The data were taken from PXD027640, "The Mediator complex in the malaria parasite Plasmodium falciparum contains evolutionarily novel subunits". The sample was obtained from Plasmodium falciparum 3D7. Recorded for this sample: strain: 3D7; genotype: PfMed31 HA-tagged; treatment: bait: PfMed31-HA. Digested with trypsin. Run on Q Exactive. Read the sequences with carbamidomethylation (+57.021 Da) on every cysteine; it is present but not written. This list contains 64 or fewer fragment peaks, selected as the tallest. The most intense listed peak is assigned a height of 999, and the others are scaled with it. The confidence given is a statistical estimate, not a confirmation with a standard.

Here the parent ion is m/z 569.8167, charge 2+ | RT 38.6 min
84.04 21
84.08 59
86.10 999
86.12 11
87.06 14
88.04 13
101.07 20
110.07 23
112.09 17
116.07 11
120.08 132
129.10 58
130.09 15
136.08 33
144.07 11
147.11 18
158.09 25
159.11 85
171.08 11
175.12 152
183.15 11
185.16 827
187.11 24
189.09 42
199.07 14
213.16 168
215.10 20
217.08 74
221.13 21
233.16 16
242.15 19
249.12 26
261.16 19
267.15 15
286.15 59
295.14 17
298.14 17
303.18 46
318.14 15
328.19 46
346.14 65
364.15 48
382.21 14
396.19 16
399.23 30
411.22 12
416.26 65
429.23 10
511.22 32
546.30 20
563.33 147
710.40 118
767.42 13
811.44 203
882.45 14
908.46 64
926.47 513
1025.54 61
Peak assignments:
84.04 → immonium Q-NH3
86.10 → immonium L/I
88.04 → immonium D
101.07 → immonium Q
112.09 → immonium R-NH3
120.08 → immonium F
158.09 → y(1)-NH3
175.12 → y(1)
185.16 → a(2)
187.11 → VD-CO internal
189.09 → DT-CO internal
199.07 → DT-H2O internal
213.16 → b(2)
215.10 → VD internal
217.08 → DT internal
221.13 → TF-CO internal
233.16 → FL-CO internal
242.15 → LQ internal
249.12 → TF internal
261.16 → FL internal
267.15 → FF-CO internal
286.15 → y(2)-NH3
295.14 → FF internal
303.18 → y(2)
328.19 → b(3)
346.14 → DTF-H2O internal
364.15 → DTF internal
396.19 → TFF internal
399.23 → y(3)-NH3
411.22 → b(4)-H2O
416.26 → y(3)
429.23 → b(4)
511.22 → DTFF internal
546.30 → y(4)-NH3
563.33 → y(4)
710.40 → y(5)
811.44 → y(6)
908.46 → y(7)-H2O
926.47 → y(7)
1025.54 → y(8)
Possible identities:
- LVDTFFLQR (confident, 99%)
Modified residues: none
Precursor mass error: +0.5 ppm
Explained intensity: 91%
From protein: Zinc finger (CCCH type) protein, putative (PF3D7_1315400, A0A5K1K8E3)
Residues: 73-81
Taxon: Plasmodium falciparum
Neutral mass: 1137.619 Da
Order taken from the database: none